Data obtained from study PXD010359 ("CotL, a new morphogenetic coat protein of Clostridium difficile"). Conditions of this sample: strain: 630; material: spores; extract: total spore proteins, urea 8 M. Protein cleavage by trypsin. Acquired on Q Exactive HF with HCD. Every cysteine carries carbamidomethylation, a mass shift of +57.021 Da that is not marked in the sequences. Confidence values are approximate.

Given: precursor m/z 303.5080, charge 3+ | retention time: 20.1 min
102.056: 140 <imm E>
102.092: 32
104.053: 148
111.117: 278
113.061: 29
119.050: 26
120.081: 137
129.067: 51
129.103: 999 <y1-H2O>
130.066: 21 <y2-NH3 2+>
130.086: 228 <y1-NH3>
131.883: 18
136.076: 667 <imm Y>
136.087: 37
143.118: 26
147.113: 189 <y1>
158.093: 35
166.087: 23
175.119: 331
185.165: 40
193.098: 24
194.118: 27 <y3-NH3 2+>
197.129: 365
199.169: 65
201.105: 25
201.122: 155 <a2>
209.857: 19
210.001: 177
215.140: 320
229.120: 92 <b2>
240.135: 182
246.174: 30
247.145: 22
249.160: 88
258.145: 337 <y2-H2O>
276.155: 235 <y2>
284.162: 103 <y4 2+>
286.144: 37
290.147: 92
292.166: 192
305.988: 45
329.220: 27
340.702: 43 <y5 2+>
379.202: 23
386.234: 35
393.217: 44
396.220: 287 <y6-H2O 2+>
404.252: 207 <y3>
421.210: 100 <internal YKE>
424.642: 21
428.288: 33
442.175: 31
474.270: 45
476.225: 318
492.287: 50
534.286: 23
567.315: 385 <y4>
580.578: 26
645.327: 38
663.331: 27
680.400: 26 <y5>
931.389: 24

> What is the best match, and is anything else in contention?
  VELYKEK - 99%

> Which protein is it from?
Zinc ribbon domain-containing protein (CD630_22420, Q185B8), residues 27 to 33.

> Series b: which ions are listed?
b2.

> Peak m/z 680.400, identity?
The signal at m/z 680.400 corresponds to y5, namely the last 5 residues (LYKEK), charge 1+.

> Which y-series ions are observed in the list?
y1, y2, y3, y4 and y5.